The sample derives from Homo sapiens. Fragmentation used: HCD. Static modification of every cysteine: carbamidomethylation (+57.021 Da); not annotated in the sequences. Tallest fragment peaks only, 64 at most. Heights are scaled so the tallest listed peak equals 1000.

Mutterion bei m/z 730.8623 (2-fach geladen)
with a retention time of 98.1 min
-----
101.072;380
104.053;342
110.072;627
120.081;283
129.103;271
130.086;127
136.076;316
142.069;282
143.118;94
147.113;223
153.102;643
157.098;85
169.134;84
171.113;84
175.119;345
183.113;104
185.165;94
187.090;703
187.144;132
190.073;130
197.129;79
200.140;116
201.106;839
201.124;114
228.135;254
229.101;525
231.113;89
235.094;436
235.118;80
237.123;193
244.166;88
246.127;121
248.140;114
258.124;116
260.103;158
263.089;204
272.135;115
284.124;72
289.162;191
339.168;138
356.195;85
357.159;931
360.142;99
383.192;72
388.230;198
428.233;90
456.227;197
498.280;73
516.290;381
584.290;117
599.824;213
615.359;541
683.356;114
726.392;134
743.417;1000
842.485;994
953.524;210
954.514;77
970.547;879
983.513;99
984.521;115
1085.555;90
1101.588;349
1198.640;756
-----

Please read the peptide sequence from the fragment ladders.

Precursor m/z 730.8623, charge 2+, neutral mass 1459.710 Da.

y ladder from the C-terminus, baseline water + proton = 19.018:
y1 175.119: +156.101 = R
y2 289.162: +114.043 = N
y3 388.230: +99.068 = V
y4 516.290: +128.060 = Q
y5 615.359: +99.069 = V
y6 743.417: +128.058 = Q
y7 842.485: +99.068 = V
y8 970.547: +128.062 = Q
y9 1101.588: +131.041 = M
y10 1198.640: +97.052 = P
Beyond the last y ion, up to the whole peptide (MH+): 262.08 = a gap, perhaps D + F, or D + M(+15.99), or M + M

b series read N-terminus first; origin at a proton (1.007):
b2 263.089: +262.082 = a gap, perhaps D + F, or D + M(+15.99), or M + M
b3 360.142: +97.053 = P

Reading, N- to C-terminus: <gap 262.082>PMQVQVQVNR (unresolved stretches are given as masses).

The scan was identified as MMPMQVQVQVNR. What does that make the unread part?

262.082: MM, 262.081 by calculation
Its calculated mass is 1459.710 Da, and the precursor gives 1459.710.

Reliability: 0.99
Peak labels: y6 743.417 | y7 842.485 | internal PMQ 357.159 | y8 970.547 | internal MP-CO 201.106 | y10 1198.640 | y5 615.359 | internal MP 229.101 | a2 235.094 | y4 516.290 | Q immonium 101.072 | y9 1101.588 | y1 175.119 | M immonium 104.053 | internal QV 228.135 | y10++ 599.824 | y8-NH3 953.524 | b2 263.089 | y3 388.230 | internal PMQV 456.227 | y2 289.162 | y6-NH3 726.392 | internal PMQVQ 584.290 | internal QV-CO 200.140 | y2-NH3 272.135 | internal PMQVQV 683.356 | b3 360.142 | internal QVQ 356.195 | y4-H2O 498.280